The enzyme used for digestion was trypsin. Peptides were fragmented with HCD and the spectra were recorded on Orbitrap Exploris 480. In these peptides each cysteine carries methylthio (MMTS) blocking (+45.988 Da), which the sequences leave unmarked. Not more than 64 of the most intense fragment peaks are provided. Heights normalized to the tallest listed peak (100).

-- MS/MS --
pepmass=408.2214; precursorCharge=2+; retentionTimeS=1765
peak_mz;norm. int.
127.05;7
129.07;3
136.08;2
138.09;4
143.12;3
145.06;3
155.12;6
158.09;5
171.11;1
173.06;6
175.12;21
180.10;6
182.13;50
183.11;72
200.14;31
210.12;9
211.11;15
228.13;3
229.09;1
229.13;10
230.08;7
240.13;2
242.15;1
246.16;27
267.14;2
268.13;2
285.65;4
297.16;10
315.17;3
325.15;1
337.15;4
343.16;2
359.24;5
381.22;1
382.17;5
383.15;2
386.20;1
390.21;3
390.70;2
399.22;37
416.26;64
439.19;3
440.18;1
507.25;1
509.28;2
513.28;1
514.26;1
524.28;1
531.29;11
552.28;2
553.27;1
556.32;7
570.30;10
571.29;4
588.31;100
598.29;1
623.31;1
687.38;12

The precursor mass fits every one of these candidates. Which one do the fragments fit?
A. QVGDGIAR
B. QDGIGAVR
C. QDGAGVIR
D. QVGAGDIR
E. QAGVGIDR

Answer: A

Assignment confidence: very high, 99%
Identified fragments:
y1 +R 175.12
y2 +A 246.16
y3 +I 359.24
y4 +G 416.26
y5 +D 531.29
y6 +G 588.31
y7 +V 687.38
b2 +QV 228.13
y1-NH3 158.09
y2-NH3 229.13
y5-H2O 513.28
y5-NH3 514.26
y6-NH3 571.29
y6-H2O^2 285.65
b2-H2O 210.12
b2-NH3 211.11
b3-H2O 267.14
b3-NH3 268.13
b4-H2O 382.17
b4-NH3 383.15
b5-H2O 439.19
b5-NH3 440.18
b6-H2O 552.28
b7-H2O 623.31
a2 200.14
precursor-H2O^2 399.22
GI-CO internal 143.12
GD-CO internal 145.06
GI internal 171.11
GD internal 173.06
GDG internal 230.08
GIA internal 242.15
GDGI internal 343.16